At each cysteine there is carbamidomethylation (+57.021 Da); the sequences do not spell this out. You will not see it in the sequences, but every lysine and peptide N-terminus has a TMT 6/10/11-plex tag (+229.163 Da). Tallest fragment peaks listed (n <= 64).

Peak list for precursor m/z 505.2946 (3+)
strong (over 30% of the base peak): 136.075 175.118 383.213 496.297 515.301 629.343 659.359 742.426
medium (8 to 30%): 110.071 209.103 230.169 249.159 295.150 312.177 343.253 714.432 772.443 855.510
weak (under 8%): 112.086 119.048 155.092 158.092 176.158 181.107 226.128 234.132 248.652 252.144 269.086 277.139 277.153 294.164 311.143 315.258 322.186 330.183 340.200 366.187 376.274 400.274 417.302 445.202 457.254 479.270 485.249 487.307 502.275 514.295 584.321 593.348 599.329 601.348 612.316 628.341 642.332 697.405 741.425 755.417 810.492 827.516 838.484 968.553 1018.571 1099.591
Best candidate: IGDNLLYLAHR (confident)
Formula: C66[13C]4H113N18[15N]O18; Theoretical neutral mass: 1512.8616 Da; Precursor mass error: +0.3 ppm; Intensity explained: 92%; Cleavages seen: 10 of 10; Protein match: 2Fe-2S ferredoxin-type domain-containing protein (NEMVEDRAFT_v1g96606, A7RX63); Order taken from the database: none
Annotated peaks: 110.07 (imm H), 112.09 (imm R-17), 136.08 (imm Y), 158.09 (y1-17), 175.12 (y1), 181.11 (internal AH-28), 209.10 (internal AH), 230.17 (whole tag), 248.65 (y4^2+), 249.16 (internal LY-28), 277.15 (internal LY), 294.16 (y2-18), 295.15 (y2-17), 312.18 (y2), 315.26 (a1), 322.19 (internal LAH), 330.18 (y5^2+), 343.25 (b1), 366.19 (y3-17), 383.21 (y3), 400.27 (b2), 479.27 (y4-17), 485.25 (internal YLAH), 487.31 (a3), 496.30 (y4), 515.30 (b3), 601.35 (a4), 612.32 (b4-17), 629.34 (b4), 642.33 (y5-17), 659.36 (y5), 714.43 (a5), 742.43 (b5), 755.42 (y6-17), 772.44 (y6), 827.52 (a6), 838.48 (b6-17), 855.51 (b6), 1018.57 (b7)

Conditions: The sample was taken from Nematostella vectensis. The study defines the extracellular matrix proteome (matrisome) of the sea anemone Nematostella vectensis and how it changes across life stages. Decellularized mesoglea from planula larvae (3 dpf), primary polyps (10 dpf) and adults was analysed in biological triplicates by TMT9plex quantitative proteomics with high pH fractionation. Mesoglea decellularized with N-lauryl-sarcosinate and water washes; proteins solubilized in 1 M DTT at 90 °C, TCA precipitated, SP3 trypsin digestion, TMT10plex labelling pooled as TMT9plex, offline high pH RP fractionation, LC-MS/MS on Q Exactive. Experimental condition: material: decellularized mesoglea (extracellular matrix). Digestion of the proteins employed trypsin. Source instrument: Q Exactive.